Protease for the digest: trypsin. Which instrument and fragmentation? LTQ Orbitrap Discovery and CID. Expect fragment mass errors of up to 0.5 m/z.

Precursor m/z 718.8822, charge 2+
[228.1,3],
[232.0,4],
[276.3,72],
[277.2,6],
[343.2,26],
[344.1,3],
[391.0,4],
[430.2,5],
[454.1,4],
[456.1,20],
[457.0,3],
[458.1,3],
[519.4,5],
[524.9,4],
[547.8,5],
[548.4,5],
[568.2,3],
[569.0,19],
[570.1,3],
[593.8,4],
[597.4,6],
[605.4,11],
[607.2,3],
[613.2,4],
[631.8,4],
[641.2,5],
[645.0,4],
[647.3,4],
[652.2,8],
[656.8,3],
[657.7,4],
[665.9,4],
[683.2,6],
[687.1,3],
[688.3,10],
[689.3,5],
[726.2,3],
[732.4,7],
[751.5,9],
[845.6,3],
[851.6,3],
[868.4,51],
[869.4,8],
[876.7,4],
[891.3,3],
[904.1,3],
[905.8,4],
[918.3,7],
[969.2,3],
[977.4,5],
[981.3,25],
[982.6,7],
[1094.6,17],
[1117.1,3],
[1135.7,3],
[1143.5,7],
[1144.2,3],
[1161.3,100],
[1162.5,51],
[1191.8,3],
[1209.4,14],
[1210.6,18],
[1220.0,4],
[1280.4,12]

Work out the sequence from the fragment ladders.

The precursor has m/z 718.8822 and charge 2+, which gives a neutral mass of 1435.750 Da.

y series, C-terminal end first, starting from the mass of water plus a proton (19.018):
y2 276.3: +257.3 = perhaps A + W, or C(+57.02) + P, or E + K/Q, or R + T (order unknown)
y3 391.0: +114.7 = D
y ion 868.4: +477.4 = unidentified residues
y ion 981.3: +112.9 = L/I
y ion 1094.6: +113.3 = L/I
y ion 1209.4: +114.8 = D
y ion 1280.4: +71.0 = A
What is left from the last y ion to MH+: 156.4 = V with the terminal +57.02

b series, N-terminal residue first, counted from a proton (1.007):
b2 228.1: +227.1 = perhaps A + R, or K/Q + V, or L/I + N (order unknown)
b3 343.2: +115.1 = D
b4 456.1: +112.9 = L/I
b5 569.0: +112.9 = L/I
b6 732.4: +163.4 = Y
b7 918.3: +185.9 = W
b9 1161.3: +243.0 = perhaps D + K/Q, or E + N, or G + W, or R + S (order unknown)
How far from the last b ion to MH+ minus water? 257.4 = perhaps A + W, or C(+57.02) + P, or E + K/Q, or R + T (order unknown)

From b 918.3, y 391.0 and the neutral mass: 128.5 = K/Q

That gives [Carbamidomethyl]-VADLLYW(K/Q)D<gap 257.3>; these steps do not settle the rest. Any L could be I.

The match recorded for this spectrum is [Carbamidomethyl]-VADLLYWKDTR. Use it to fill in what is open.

TR accounts for the 257.3 gap (calc. 257.149).
Total: 1435.746 Da calculated, 1435.750 Da from the precursor.

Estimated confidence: 90%
What each peak is: 228.1 = b2; 276.3 = y2; 343.2 = b3; 391.0 = y3; 456.1 = b4; 457.0 = b4 isotope; 547.8 = y8++; 569.0 = b5; 570.1 = b5 isotope; 605.4 = y9++; 688.3 = y5-NH3; 689.3 = y5-NH3 isotope; 732.4 = b6; 868.4 = y6; 869.4 = y6 isotope; 918.3 = b7; 981.3 = y7; 1094.6 = y8; 1143.5 = b9-H2O; 1161.3 = b9; 1162.5 = b9 isotope; 1209.4 = y9; 1280.4 = y10